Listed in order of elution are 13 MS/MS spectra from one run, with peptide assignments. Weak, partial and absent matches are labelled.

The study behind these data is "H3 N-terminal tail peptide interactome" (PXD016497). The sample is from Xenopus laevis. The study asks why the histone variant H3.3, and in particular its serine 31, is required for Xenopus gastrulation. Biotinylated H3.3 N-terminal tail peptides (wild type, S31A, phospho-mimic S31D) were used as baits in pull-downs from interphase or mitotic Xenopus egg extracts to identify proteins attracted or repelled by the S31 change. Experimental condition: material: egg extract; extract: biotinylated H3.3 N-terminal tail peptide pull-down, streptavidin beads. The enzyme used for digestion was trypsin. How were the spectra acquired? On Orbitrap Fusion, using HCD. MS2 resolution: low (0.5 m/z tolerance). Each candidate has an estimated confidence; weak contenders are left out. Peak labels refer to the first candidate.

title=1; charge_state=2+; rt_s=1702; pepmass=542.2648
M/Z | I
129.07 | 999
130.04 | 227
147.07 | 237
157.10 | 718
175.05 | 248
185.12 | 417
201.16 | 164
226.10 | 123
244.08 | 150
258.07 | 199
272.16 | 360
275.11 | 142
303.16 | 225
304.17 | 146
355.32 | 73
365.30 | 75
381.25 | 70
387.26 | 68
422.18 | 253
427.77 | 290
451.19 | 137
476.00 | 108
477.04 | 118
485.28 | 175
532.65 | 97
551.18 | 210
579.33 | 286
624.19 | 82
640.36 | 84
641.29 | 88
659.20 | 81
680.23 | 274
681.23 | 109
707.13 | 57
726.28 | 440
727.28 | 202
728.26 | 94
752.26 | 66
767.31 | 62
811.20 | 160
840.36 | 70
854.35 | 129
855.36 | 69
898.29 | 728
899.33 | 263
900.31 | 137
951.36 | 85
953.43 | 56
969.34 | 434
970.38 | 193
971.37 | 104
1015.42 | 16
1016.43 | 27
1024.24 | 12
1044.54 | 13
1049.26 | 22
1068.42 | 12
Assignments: 129.07 = y1-H2O; 147.07 = y1; 157.10 = a2; 185.12 = b2; 244.08 = a3; 258.07 = y2-NH3; 272.16 = b3; 275.11 = y2; 422.18 = y3; 485.28 = y8++; 532.65 = prec-H2O++; 551.18 = y4; 680.23 = y5; 681.23 = y5 M+1; 811.20 = y6; 898.29 = y7; 899.33 = y7 M+1; 951.36 = y8-H2O; 969.34 = y8; 970.38 = y8 M+1
Proposed sequence: LASMEEFQK as its M+1 isotope, 0.99
Observed mass: 1082.515 Da (M+1 peak)
Residues whose order the peaks leave open: none

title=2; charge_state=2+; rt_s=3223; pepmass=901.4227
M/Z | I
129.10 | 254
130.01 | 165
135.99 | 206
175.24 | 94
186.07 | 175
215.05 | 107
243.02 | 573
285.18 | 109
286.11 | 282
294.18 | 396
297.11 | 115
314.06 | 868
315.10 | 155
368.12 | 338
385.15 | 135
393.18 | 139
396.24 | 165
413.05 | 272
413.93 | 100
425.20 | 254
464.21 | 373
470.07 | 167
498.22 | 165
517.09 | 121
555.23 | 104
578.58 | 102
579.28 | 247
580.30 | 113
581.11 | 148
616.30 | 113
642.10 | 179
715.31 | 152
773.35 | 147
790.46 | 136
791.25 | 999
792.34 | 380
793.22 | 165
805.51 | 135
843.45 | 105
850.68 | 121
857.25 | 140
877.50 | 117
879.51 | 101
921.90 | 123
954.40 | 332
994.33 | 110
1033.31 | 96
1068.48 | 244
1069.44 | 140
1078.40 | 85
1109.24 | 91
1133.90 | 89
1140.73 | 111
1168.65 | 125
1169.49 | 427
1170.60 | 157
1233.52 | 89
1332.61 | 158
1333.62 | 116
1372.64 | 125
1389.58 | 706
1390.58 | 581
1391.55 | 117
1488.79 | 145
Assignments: 129.10 = b2; 135.99 = imm(Y); 215.05 = a3; 243.02 = b3; 286.11 = a4; 294.18 = y2; 297.11 = b4-NH3; 314.06 = b4; 385.15 = a5; 393.18 = y3; 413.05 = b5; 413.93 = b5 M+1; 464.21 = y4; 470.07 = b6; 579.28 = y5; 580.30 = y5 M+1; 616.30 = b7-NH3; 773.35 = y7-H2O; 791.25 = y7; 792.34 = y7 M+1; 954.40 = y8; 994.33 = b10-NH3; 1068.48 = y9; 1069.44 = y9 M+1; 1169.49 = y10; 1170.60 = y10 M+1; 1332.61 = y11; 1333.62 = y11 M+1; 1389.58 = y12; 1390.58 = y12 M+1; 1488.79 = y13
Proposed sequence: GANAVGYTNYPDN(deam)AVFK, 0.98
Observed mass: 1800.831 Da
Residues whose order the peaks leave open: G1-A2, P11-D12, F16-K17

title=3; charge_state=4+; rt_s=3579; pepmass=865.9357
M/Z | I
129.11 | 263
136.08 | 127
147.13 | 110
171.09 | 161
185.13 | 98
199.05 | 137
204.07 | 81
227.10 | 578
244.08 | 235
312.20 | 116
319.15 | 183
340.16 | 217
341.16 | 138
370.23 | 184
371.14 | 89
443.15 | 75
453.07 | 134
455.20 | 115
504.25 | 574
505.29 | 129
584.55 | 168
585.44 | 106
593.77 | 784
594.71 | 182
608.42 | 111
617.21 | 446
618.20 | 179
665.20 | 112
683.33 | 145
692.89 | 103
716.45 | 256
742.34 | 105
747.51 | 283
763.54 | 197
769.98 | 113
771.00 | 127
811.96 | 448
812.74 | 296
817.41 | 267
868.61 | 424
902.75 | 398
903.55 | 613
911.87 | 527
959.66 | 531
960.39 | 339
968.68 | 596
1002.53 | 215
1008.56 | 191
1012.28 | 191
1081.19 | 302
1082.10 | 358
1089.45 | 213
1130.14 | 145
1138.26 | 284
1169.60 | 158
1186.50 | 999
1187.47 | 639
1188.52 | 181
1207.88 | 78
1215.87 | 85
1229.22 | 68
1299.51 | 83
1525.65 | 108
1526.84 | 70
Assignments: 129.11 = y1-H2O; 147.13 = y1; 171.09 = b2; 204.07 = y2; 319.15 = y3; 455.20 = b5; 504.25 = y5; 505.29 = y5 M+1; 593.77 = y12++; 608.42 = b17+++; 617.21 = y6; 618.20 = y6 M+1; 683.33 = b13++; 716.45 = y7; 747.51 = b14++; 763.54 = y15++; 811.96 = b15++; 817.41 = y8; 868.61 = b16++; 911.87 = b17++; 959.66 = b18-H2O++; 960.39 = y27+++ or b9-NH3; 968.68 = b18++; 1002.53 = y10; 1089.45 = y11; 1138.26 = b21++; 1169.60 = y12-NH3; 1186.50 = y12; 1187.47 = y12 M+1; 1525.65 = y15; 1526.84 = y15 M+1
Proposed sequence: AVLGNKEHQSEN(deam)GQEISLPELPSGQTVIGQDGK, 0.75; else AVLGNKEHQ(deam)SENGQEISLPELPSGQTVIGQDGK, 0.10; else AVLGN(deam)KEHQSENGQEISLPELPSGQTVIGQDGK, 0.05
Observed mass: 3459.714 Da

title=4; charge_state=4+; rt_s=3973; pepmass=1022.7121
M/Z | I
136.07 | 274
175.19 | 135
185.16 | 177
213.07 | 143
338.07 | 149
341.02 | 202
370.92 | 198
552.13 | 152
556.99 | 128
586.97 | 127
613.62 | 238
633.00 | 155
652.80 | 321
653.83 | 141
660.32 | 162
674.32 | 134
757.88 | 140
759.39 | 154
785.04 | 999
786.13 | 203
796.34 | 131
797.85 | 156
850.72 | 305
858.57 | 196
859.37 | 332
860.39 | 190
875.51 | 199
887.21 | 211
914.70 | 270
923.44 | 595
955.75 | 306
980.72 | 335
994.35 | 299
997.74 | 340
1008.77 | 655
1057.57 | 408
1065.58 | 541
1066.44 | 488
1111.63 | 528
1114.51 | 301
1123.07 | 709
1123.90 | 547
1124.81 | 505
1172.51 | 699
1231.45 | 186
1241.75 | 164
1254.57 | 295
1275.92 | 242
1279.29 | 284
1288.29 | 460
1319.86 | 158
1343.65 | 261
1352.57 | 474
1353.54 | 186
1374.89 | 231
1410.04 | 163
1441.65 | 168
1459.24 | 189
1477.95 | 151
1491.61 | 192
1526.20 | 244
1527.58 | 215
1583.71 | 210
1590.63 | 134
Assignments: 136.07 = imm(Y); 175.19 = y1; 185.16 = b2-NH3; 652.80 = y13++; 674.32 = y6; 785.04 = y15++; 796.34 = a8; 858.57 = y16++; 923.44 = b9; 994.35 = y28+++; 1008.77 = y19++; 1065.58 = y20++; 1123.07 = y21++; 1172.51 = y22++; 1352.57 = y25++; 1526.20 = y29++
Proposed sequence: SNDGSYSLVLAGGYEDDVDNGNEFTYTGSGGRDLSGNKR as its M+1 isotope, 0.90
Observed mass: 4086.819 Da (M+1 peak)
Residues whose order the peaks leave open: S1-V9, G12-Y14, E15-D17, G21-E23, T25-Y26, T27-D33, L34-K38

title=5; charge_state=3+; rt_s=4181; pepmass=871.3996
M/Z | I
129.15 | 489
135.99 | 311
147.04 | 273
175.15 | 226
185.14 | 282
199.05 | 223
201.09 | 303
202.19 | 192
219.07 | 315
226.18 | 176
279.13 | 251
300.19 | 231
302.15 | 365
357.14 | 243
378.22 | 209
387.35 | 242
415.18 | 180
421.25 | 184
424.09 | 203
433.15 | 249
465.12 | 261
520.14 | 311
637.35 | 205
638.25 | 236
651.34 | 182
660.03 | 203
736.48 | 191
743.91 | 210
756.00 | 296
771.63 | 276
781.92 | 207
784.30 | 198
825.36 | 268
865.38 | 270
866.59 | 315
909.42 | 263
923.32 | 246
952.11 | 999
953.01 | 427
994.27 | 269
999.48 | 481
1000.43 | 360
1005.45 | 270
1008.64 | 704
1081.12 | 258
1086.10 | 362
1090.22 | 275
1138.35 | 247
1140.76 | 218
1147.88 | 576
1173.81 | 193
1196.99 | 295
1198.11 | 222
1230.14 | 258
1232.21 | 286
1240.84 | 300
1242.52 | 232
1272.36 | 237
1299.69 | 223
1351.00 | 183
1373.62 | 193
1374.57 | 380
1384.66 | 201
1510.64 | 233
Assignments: 135.99 = imm(Y); 175.15 = y1; 201.09 = b2-H2O; 219.07 = b2; 300.19 = b3-H2O; 415.18 = b4-H2O; 421.25 = y3; 433.15 = b4; 637.35 = y5; 756.00 = y12++; 865.38 = prec-H2O+++; 866.59 = y7; 952.11 = y16++; 994.27 = y8; 1008.64 = y17++; 1081.12 = y18-H2O++; 1090.22 = y18++; 1147.88 = y19++; 1196.99 = y20++; 1240.84 = y21++; 1272.36 = y10; 1373.62 = y11; 1510.64 = y12
Proposed sequence: MSVDYISFSAHTDYQQTSEFVR as its M+1 isotope, 0.99
Observed mass: 2611.177 Da (M+1 peak)
Residues whose order the peaks leave open: S7-A10, D13-Y14, Q16-T17, S18-E19, F20-V21

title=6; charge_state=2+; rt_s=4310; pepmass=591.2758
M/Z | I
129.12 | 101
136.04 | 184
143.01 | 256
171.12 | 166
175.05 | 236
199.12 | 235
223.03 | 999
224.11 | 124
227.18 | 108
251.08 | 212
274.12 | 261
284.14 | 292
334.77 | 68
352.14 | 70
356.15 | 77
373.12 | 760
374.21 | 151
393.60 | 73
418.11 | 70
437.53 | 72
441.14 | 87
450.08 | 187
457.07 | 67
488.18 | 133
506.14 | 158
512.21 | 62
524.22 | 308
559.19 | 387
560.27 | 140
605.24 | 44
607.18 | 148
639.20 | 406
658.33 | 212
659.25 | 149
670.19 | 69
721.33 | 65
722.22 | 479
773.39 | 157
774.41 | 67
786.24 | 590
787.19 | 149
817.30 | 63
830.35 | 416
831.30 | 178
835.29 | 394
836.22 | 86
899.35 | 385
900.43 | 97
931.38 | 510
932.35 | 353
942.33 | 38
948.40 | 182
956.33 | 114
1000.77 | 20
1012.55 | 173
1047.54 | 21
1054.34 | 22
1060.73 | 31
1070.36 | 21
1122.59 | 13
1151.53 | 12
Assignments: 136.04 = imm(Y); 175.05 = y1; 223.03 = a2; 251.08 = b2; 352.14 = b3; 356.15 = y3-NH3; 373.12 = y3; 374.21 = y3 M+1; 457.07 = y9-H2O++; 488.18 = y4; 506.14 = b5-H2O; 524.22 = b5; 559.19 = y5; 560.27 = y5 M+1; 605.24 = b6-H2O; 658.33 = y6; 773.39 = y7; 774.41 = y7 M+1; 830.35 = y8; 831.30 = y8 M+1; 931.38 = y9; 932.35 = y9 M+1
Proposed sequence: SYTGDVADPTR, 0.99
Observed mass: 1180.537 Da
Termini: one end was not made by the enzyme
Residues whose order the peaks leave open: S1-Y2, P9-T10

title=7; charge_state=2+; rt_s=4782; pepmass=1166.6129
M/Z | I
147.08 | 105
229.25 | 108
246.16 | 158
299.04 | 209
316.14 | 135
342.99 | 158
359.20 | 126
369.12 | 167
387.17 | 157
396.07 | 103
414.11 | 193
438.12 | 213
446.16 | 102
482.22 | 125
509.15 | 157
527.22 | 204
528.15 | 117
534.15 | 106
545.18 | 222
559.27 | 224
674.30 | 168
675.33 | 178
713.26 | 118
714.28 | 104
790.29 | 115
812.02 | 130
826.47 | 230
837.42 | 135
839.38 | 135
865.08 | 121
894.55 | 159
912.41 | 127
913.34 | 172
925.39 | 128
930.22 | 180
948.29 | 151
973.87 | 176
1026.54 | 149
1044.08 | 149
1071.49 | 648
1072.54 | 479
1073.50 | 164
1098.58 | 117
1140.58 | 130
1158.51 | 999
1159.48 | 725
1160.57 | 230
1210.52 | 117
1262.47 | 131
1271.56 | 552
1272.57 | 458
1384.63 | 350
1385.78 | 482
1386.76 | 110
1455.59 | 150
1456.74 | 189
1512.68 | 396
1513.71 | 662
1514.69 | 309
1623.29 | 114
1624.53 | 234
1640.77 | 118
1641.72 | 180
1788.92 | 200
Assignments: no assignments
Proposed sequence: not identified
Observed mass: 2331.211 Da

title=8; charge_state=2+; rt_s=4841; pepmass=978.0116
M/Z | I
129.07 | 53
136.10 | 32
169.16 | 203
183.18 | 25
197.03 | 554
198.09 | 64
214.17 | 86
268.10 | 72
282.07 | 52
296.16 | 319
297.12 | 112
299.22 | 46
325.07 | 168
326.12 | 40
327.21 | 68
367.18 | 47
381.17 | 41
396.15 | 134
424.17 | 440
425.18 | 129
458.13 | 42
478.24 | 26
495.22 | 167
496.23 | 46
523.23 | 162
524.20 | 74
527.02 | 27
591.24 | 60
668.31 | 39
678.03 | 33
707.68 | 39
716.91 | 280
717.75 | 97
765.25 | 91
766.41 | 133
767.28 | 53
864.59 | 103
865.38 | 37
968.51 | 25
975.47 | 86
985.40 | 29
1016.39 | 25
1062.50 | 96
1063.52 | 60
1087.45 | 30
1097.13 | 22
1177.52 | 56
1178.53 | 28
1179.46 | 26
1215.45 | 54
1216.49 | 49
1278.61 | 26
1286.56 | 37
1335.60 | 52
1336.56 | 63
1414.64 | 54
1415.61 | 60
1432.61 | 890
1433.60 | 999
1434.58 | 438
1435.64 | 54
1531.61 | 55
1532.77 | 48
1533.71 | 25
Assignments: 325.07 = b4; 396.15 = a5; 424.17 = b5; 425.18 = b5 M+1; 495.22 = a6; 523.23 = b6; 524.20 = b6 M+1; 668.31 = y13++; 716.91 = y14++; 765.25 = y7; 766.41 = y15++; 864.59 = y17++; 975.47 = y9; 1062.50 = y10; 1063.52 = y10 M+1; 1177.52 = y11; 1178.53 = y11 M+1; 1278.61 = y12; 1335.60 = y13; 1414.64 = y14-H2O; 1415.61 = y14-NH3; 1432.61 = y14; 1433.60 = y14 M+1; 1531.61 = y15; 1532.77 = y15 M+1
Proposed sequence: AGVPVVPGTDSPISCLTE(me)AK, 0.50; else AGVPVVPGTDSPISCLTEAK(me), 0.30
Observed mass: 1954.009 Da

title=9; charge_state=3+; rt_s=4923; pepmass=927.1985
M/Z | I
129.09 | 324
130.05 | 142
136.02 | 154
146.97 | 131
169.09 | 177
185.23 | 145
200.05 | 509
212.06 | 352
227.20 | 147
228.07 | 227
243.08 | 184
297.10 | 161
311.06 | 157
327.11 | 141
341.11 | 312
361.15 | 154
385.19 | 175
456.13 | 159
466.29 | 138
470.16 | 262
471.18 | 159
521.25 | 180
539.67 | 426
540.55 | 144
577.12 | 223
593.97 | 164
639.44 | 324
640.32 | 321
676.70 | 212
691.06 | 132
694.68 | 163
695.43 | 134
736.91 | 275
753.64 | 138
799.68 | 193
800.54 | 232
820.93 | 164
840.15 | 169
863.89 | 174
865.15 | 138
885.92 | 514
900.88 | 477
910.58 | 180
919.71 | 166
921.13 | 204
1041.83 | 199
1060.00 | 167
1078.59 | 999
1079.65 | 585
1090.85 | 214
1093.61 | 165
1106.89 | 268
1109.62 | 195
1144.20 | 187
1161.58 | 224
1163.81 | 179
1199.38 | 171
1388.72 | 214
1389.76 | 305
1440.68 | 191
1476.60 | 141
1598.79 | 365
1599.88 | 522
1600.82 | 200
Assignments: 129.09 = y1-H2O; 146.97 = y1; 200.05 = a2; 228.07 = b2; 341.11 = b3; 470.16 = b4; 539.67 = y11++; 639.44 = y6; 694.68 = y14++ or y21+++; 910.58 = y9; 921.13 = prec-H2O+++; 1041.83 = y21++; 1078.59 = y11; 1079.65 = y11 M+1; 1388.72 = y14; 1598.79 = y16
Proposed sequence: NLLEVQGPETVPLPNVPAASLPAKPVK as its M+1 isotope, 0.85
Observed mass: 2778.574 Da (M+1 peak)
Residues whose order the peaks leave open: N1-L2, V5-Q6, G7-V11, P12-L13, P14-V16, P17-A18, A19-L21, P22-V26

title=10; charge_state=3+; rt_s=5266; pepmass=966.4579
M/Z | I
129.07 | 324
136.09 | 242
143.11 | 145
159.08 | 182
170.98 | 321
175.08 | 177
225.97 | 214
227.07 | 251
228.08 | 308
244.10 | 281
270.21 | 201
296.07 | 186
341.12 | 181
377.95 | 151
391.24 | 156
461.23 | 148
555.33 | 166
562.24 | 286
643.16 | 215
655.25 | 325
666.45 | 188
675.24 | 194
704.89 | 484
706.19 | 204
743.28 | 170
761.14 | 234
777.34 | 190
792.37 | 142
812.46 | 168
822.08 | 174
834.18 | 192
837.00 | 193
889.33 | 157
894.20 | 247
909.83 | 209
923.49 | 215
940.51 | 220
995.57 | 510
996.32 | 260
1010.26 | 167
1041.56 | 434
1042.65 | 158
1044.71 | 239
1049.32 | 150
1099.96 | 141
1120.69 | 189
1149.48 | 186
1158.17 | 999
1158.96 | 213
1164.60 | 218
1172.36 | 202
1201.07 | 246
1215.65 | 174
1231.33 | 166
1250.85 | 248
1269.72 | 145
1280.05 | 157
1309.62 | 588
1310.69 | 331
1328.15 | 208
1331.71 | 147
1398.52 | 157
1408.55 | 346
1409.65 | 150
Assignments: 143.11 = a2; 170.98 = b2; 175.08 = y1; 270.21 = b3; 461.23 = y4; 555.33 = a6; 562.24 = y5; 655.25 = y11++; 675.24 = y6; 704.89 = y12++; 792.37 = b8-NH3; 812.46 = y7; 834.18 = y22+++; 837.00 = y14++; 909.83 = y24+++; 940.51 = y8; 995.57 = y17++; 1041.56 = y9; 1042.65 = y9 M+1; 1158.17 = y20++; 1250.85 = y22++; 1309.62 = y11; 1310.69 = y11 M+1; 1408.55 = y12; 1409.65 = y12 M+1
Proposed sequence: GLVQANPEVAMDC(triox)IVHMTQHITSAQR, 0.90
Observed mass: 2896.352 Da
Residues whose order the peaks leave open: G1-L2, A5-N6, P7-V9, A10-D12, C13-I14, H16-M17, S23-Q25

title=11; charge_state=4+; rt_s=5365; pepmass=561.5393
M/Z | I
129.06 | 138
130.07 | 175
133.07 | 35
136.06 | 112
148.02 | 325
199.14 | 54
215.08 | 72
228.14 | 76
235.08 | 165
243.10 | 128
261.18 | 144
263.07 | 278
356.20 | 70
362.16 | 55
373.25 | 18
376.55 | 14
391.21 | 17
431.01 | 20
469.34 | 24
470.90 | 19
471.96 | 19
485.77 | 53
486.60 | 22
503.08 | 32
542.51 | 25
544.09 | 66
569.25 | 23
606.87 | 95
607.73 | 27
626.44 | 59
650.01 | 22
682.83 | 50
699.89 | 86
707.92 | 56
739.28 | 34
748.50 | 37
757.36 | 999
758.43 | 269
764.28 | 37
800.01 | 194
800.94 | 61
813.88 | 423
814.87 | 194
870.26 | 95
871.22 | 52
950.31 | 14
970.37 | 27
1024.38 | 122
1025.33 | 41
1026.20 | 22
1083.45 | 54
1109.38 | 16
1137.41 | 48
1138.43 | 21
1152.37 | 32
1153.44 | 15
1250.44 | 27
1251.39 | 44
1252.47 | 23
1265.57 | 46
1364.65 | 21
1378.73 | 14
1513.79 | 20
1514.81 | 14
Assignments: 130.07 = y1-H2O; 136.06 = imm(Y); 148.02 = y1; 235.08 = a2; 243.10 = y2-H2O; 261.18 = y2; 263.07 = b2; 362.16 = b3; 485.77 = b8++; 503.08 = y4; 542.51 = b9++; 569.25 = b5-H2O; 606.87 = b10++; 626.44 = b11-H2O++; 699.89 = b12++; 748.50 = b13-H2O++; 757.36 = b13++; 813.88 = b14++; 870.26 = b15++; 970.37 = b8; 1083.45 = b9; 1513.79 = b13; 1514.81 = b13 M+1
Proposed sequence: VYVKPDMHLEGEDLLLEIE as its M+1 isotope, 0.99
Observed mass: 2242.128 Da (M+1 peak)
Residues whose order the peaks leave open: V1-Y2, K4-H8, G11-E12, L16-E17

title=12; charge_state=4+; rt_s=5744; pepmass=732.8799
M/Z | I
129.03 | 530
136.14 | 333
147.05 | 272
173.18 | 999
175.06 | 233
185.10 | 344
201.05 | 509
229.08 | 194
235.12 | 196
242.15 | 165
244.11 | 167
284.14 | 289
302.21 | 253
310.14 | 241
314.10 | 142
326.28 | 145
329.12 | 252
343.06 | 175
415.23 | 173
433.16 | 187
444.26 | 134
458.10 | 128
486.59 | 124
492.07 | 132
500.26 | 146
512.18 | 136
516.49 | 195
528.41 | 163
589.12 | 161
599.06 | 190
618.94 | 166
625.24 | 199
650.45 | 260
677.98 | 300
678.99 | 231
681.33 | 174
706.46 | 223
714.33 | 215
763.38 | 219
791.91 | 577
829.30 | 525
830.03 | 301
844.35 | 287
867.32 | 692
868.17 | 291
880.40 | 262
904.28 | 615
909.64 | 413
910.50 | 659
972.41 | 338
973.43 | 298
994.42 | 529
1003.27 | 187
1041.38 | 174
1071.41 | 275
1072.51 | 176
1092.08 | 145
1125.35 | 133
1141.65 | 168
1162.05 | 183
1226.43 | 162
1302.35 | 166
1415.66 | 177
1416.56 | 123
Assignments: 136.14 = imm(Y); 173.18 = a2; 175.06 = y1; 201.05 = b2; 284.14 = y4++; 329.12 = b3; 650.45 = y10++; 681.33 = y5; 714.33 = y11++; 791.91 = y19+++; 829.30 = y20+++; 844.35 = y6; 867.32 = y21+++; 909.64 = y22+++; 972.41 = y7; 1071.41 = y8; 1072.51 = y8 M+1
Proposed sequence: SLQLLMDRVDELSQDIVKYNTYQR as its M+1 isotope, 0.99
Observed mass: 2927.490 Da (M+1 peak)
Residues whose order the peaks leave open: S1-L2, M6-S13, D15-I16, T21-Q23

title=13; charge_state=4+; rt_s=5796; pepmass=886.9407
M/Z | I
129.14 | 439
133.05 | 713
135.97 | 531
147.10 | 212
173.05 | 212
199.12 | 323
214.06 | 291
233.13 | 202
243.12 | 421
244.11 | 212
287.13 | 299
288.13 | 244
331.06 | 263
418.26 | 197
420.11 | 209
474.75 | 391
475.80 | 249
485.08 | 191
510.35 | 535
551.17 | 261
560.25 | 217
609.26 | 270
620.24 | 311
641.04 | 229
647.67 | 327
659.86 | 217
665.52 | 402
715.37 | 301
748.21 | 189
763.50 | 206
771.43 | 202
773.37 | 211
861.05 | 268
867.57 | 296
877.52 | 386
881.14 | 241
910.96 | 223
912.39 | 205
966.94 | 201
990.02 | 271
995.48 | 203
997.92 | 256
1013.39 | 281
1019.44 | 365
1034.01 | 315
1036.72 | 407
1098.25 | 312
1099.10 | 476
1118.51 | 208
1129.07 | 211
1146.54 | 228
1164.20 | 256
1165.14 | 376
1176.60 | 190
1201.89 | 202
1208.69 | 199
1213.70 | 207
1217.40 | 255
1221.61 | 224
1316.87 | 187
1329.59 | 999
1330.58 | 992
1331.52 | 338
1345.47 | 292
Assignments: 129.14 = y1-H2O; 135.97 = imm(Y); 147.10 = y1; 418.26 = b8++; 510.35 = b10++; 620.24 = b6; 665.52 = y12++; 715.37 = y6; 1013.39 = y30+++ or y9-NH3; 1019.44 = b10; 1118.51 = b11; 1164.20 = y23++; 1213.70 = y24++; 1217.40 = b12; 1329.59 = y12; 1330.58 = y12 M+1
Proposed sequence: M(ox)SSQGISQIAVVMGSCTAGGAYVPAMADESIIVRK as its M+1 isotope, 0.90
Observed mass: 3543.734 Da (M+1 peak)
Residues whose order the peaks leave open: M1-I6, S7-Q8, I9-A10, M13-V23, P24-E29, S30-R34